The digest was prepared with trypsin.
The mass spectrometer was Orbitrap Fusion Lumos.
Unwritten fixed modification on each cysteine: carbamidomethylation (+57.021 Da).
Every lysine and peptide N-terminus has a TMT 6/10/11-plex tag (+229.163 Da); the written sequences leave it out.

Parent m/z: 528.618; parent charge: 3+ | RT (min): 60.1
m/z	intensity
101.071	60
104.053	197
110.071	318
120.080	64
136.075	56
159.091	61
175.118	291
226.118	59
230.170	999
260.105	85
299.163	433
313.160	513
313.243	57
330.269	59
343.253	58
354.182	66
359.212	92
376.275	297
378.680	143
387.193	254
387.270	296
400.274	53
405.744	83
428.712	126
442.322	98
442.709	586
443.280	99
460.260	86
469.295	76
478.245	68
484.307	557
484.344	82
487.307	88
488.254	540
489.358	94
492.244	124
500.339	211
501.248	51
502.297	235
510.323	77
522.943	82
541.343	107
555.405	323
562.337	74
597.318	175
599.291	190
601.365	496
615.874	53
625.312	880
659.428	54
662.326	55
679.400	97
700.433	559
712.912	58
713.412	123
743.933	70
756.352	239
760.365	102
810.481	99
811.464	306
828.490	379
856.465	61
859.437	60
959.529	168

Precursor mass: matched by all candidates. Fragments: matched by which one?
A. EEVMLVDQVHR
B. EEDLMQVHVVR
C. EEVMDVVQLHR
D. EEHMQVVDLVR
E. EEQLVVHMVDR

D, sequence EEHMQVVDLVR. Count of matched b and y ions: 3 for A, 4 for B, 3 for C, 16 for D and 3 for E.

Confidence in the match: 99%
Peak identities: immonium Q at 101.071; immonium M at 104.053; immonium H at 110.071; y1 at 175.118; cleaved tag at 230.170; MQ internal at 260.105; b3++ at 313.160; b1 at 359.212; b4++ at 378.680; y3 at 387.270; y7-H2O++ at 405.744; b5++ at 442.709; a2 at 460.260; b2 at 488.254; b6++ at 492.244; y4 at 502.297; parent-NH3+++ at 522.943; a3 at 597.318; b8++ at 599.291; y5 at 601.365; b3 at 625.312; y6 at 700.433; b4 at 756.352; y7-H2O at 810.481; y7-NH3 at 811.464; y7 at 828.490; y8 at 959.529